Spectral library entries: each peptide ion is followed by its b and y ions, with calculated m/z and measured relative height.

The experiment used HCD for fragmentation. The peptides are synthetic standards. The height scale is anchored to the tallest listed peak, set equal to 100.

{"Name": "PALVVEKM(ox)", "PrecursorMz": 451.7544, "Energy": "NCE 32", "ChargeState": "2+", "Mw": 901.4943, "mz_array": [166.053, 169.097, 282.181, 294.148, 381.250, 423.191, 480.318, 522.259, 609.361, 621.328, 734.412, 805.449], "intensity_array": [27.00, 100.00, 48.00, 40.99, 16.00, 29.00, 4.00, 36.01, 2.00, 23.00, 18.01, 14.00], "label": ["y1", "b2", "b3", "y2", "b4", "y3", "b5", "y4", "b6", "y5", "y6", "y7"]}

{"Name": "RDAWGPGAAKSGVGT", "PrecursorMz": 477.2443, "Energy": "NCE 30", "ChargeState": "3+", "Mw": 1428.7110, "mz_array": [120.066, 177.087, 265.130, 272.135, 293.640, 343.172, 370.677, 406.196, 420.209, 422.730, 451.241, 529.252, 548.304, 577.789, 586.273, 619.341, 627.323, 690.378, 740.347, 747.400, 811.385, 844.452, 882.422, 901.474], "intensity_array": [16.00, 12.00, 2.00, 4.00, 1.00, 10.00, 6.00, 2.00, 2.00, 36.01, 2.00, 20.00, 10.00, 5.00, 100.00, 18.99, 2.00, 9.00, 17.00, 24.00, 6.00, 4.00, 7.00, 2.00], "label": ["y1", "y2", "b4++", "b2", "b5++", "b3", "b7++", "b8++", "y5", "y10++", "y11++", "b4", "y6", "b12++", "b5", "y7", "b13++", "y8", "b7", "y9", "b8", "y10", "b9", "y11"]}

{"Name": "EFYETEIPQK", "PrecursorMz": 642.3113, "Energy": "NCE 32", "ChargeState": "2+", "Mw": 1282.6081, "mz_array": [147.113, 275.171, 277.118, 372.224, 440.182, 485.308, 614.351, 715.398, 844.441, 1007.504], "intensity_array": [4.00, 3.00, 15.00, 100.00, 3.00, 13.00, 7.00, 25.00, 17.00, 14.00], "label": ["y1", "y2", "b2", "y3", "b3", "y4", "y5", "y6", "y7", "y8"]}

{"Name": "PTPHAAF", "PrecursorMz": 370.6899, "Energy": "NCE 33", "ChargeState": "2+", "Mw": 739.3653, "mz_array": [166.086, 199.108, 217.113, 237.123, 252.632, 288.150, 296.160, 433.219, 445.219, 504.257, 542.272, 575.294, 643.320], "intensity_array": [54.00, 18.01, 100.00, 14.00, 43.99, 8.00, 1.00, 58.98, 26.00, 6.00, 18.99, 1.00, 6.00], "label": ["y1", "b2", "b4++", "y2", "b5++", "b6++", "b3", "b4", "y4", "b5", "y5", "b6", "y6"]}

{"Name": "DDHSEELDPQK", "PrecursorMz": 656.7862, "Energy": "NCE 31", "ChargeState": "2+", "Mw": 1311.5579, "mz_array": [147.113, 275.171, 368.120, 372.224, 455.152, 471.178, 487.251, 541.759, 584.195, 599.273, 600.335, 713.237, 729.378, 826.321, 858.420, 941.348, 945.452, 1038.401, 1166.460], "intensity_array": [9.00, 4.00, 24.00, 100.00, 11.00, 1.00, 5.00, 21.00, 9.00, 6.00, 4.00, 18.01, 5.00, 14.00, 8.00, 68.99, 24.00, 2.00, 3.00], "label": ["y1", "y2", "b3", "y3", "b4", "b8++", "y4", "y9++", "b5", "y10++", "y5", "b6", "y6", "b7", "y7", "b8", "y8", "b9", "b10"]}

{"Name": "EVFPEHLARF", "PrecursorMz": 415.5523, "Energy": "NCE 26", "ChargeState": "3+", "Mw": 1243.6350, "mz_array": [166.086, 229.118, 322.187, 386.709, 393.224, 435.235, 506.309, 508.769, 643.367, 772.410, 869.463], "intensity_array": [3.00, 2.00, 16.00, 5.00, 6.00, 100.00, 8.00, 38.99, 13.00, 7.00, 2.00], "label": ["y1", "b2", "y2", "y6++", "y3", "y7++", "y4", "y8++", "y5", "y6", "y7"]}

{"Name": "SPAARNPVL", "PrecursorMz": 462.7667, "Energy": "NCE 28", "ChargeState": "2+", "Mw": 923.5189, "mz_array": [132.102, 185.092, 256.129, 299.159, 327.166, 328.223, 347.685, 397.219, 419.251, 483.267, 597.310, 669.404, 740.441, 793.432, 837.494], "intensity_array": [7.57, 21.22, 9.09, 30.30, 1.52, 4.54, 74.22, 22.73, 27.27, 4.54, 100.00, 19.70, 51.51, 13.64, 3.03], "label": ["y1", "b2", "b3", "b6++", "b4", "y3", "b7++", "b8++", "y8++", "b5", "b6", "y6", "y7", "b8", "y8"]}

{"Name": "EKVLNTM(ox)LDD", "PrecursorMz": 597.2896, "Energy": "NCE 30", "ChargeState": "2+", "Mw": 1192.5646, "mz_array": [134.045, 249.072, 258.145, 343.198, 357.213, 362.156, 416.715, 470.297, 509.191, 584.340, 685.388, 832.423, 945.507], "intensity_array": [43.48, 100.00, 30.44, 8.70, 47.83, 21.74, 8.70, 43.48, 21.74, 17.40, 17.40, 43.48, 26.10], "label": ["y1", "y2", "b2", "b6++", "b3", "y3", "b7++", "b4", "y4", "b5", "b6", "b7", "b8"]}